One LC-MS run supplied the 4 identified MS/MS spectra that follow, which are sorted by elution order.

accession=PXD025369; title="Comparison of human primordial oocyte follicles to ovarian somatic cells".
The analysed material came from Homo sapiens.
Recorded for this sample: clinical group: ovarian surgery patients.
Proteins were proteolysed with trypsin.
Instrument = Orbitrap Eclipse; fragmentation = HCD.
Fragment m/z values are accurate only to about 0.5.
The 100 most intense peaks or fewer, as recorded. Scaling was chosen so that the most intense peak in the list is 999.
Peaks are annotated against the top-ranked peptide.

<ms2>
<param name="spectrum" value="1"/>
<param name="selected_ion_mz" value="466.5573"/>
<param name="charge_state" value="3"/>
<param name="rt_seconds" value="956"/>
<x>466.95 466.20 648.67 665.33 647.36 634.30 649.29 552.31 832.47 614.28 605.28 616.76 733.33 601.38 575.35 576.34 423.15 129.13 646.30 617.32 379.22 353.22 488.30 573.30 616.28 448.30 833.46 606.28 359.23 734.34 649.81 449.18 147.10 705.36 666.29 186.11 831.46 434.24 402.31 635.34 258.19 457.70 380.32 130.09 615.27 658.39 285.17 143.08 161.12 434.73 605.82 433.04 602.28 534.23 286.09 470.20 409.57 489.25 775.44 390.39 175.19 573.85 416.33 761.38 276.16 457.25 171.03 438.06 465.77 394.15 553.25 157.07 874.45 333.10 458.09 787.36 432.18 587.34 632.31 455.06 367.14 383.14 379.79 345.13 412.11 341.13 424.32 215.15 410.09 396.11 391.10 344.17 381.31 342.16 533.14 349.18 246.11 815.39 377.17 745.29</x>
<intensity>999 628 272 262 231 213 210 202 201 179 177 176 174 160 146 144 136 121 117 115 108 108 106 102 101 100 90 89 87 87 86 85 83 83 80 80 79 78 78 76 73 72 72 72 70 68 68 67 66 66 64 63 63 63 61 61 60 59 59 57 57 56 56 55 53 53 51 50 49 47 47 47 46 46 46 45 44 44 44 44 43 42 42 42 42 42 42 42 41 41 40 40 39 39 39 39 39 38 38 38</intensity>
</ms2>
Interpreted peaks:
129.13 y1-H2O
147.10 y1
161.12 a2
258.19 y2-H2O
276.16 y2
367.14 b7++
423.15 y3
424.32 y3 iso1
488.30 b9++
534.23 y4-H2O
552.31 y4
553.25 y4 iso1
605.28 y10++
617.32 b11-H2O++ or b6-NH3
634.30 b6
635.34 b6 iso1
648.67 y11++
665.33 y5
666.29 y5 iso1
733.33 b7
734.34 b7 iso1
Sequences that fit:
#1 TSDRSSVLEM[Oxidation]EK, 0.99
Mods: oxidation on M10 | Molecular formula: C55H96N16O24S | Error: -0.2 ppm | Cleavages seen: 8 of 11

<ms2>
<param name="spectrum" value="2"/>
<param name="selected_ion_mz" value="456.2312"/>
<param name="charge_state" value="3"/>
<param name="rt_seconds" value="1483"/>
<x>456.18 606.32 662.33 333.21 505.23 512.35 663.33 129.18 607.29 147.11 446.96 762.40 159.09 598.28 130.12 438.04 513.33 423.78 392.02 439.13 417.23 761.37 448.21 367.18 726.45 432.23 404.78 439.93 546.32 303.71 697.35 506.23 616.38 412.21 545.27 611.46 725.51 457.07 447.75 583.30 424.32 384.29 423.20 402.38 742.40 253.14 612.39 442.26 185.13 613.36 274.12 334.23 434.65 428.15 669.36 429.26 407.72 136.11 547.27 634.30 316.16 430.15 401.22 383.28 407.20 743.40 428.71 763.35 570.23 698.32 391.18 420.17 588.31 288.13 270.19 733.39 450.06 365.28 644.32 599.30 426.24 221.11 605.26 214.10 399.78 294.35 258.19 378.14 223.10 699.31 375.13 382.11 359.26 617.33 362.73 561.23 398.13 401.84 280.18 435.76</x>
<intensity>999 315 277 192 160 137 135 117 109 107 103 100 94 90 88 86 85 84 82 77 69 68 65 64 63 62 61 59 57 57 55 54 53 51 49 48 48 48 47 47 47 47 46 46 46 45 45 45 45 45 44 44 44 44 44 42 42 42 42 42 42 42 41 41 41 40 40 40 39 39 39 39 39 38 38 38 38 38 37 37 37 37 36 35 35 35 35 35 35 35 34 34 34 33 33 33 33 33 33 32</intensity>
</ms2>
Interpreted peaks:
129.18 y1-H2O
147.11 y1
159.09 immonium W
270.19 b2
333.21 y2
417.23 b3
448.21 y3
505.23 y4
506.23 y4 iso1
605.26 b5
606.32 y5
607.29 y5 iso1
662.33 b6
663.33 b6 iso1
761.37 b7
762.40 y7
763.35 y7 iso1
Sequences that fit:
#1 IRM[Oxidation]TSGVTGDWK, 0.99
Mods: oxidation on M3 | Molecular formula: C58H95N17O19S | Error: +0.5 ppm | Cleavages seen: 9 of 11

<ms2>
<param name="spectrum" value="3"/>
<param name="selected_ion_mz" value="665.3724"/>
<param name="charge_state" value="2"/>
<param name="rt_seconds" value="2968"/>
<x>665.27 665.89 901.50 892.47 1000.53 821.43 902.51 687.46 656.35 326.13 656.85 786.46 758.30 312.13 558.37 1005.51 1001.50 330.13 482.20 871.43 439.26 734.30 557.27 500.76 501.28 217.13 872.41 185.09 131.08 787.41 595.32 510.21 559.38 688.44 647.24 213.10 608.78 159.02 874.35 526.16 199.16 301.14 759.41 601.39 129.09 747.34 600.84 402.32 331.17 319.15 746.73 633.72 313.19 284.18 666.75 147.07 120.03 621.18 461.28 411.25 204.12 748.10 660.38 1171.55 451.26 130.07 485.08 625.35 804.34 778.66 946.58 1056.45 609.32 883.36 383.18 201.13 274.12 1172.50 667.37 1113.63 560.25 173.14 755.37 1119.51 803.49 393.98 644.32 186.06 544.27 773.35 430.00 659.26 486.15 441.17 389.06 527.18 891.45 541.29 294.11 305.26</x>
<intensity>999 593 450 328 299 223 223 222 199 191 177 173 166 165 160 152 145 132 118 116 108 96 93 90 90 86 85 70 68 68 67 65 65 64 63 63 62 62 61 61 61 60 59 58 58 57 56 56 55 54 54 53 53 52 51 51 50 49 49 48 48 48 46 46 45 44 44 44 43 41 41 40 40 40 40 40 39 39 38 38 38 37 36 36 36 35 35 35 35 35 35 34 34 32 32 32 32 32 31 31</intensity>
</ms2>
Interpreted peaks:
129.09 y1-H2O
147.07 y1
217.13 b2
312.13 b3-H2O
330.13 b3
393.98 y7++
402.32 y3
411.25 b4-H2O
451.26 y8++
500.76 y9++
501.28 y4
526.16 b5-H2O
541.29 y5-NH3
544.27 b5
558.37 y5
559.38 y5 iso1
600.84 y11++
625.35 b6-H2O
656.35 p-H2O++
687.46 y6
688.44 y6 iso1
755.37 b7-NH3
786.46 y7
787.41 y7 iso1
901.50 y8
902.51 y8 iso1
1000.53 y9
1001.50 y9 iso1
1113.63 y10
Sequences that fit:
#1 ESIVDVEGVVRK, 0.99
Mods: none | Molecular formula: C57H100N16O20 | Error: +0.2 ppm | Cleavages seen: 10 of 11

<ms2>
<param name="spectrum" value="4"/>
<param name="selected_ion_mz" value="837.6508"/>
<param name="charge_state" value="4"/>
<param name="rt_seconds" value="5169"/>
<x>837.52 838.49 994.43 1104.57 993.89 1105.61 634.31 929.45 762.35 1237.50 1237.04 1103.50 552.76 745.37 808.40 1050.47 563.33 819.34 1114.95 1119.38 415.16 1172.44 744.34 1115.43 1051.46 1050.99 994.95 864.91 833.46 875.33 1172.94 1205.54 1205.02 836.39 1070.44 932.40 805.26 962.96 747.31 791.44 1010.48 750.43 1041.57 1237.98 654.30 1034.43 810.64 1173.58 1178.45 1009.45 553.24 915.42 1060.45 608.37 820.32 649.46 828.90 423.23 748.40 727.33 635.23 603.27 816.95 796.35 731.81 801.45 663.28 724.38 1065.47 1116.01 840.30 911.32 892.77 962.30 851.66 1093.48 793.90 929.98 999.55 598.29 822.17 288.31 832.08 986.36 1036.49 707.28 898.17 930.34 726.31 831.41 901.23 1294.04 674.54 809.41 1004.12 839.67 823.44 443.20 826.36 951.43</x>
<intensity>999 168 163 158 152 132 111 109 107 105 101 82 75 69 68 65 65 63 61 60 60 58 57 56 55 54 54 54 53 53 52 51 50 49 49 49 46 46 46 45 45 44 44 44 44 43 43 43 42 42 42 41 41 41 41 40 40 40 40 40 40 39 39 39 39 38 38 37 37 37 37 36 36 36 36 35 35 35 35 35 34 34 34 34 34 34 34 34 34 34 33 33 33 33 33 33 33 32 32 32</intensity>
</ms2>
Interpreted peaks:
563.33 y5
598.29 b5
634.31 y6
635.23 y6 iso1
726.31 b6
762.35 y7
810.64 y14++
833.46 p-H2O++++
864.91 b14++
875.33 y8
929.45 b15++ or b23+++
994.43 b16++
1050.47 b17++
1065.47 b9-H2O
1114.95 b18++
1119.38 y10
1172.44 b19++
1237.50 b20++
Sequences that fit:
#1 RALEQQVEEM[Oxidation]RTQLEELEDELQATEDAK, 0.99
Mods: oxidation on M10 | Molecular formula: C137H227N39O56S | Error: -2.8 ppm | Cleavages seen: 11 of 27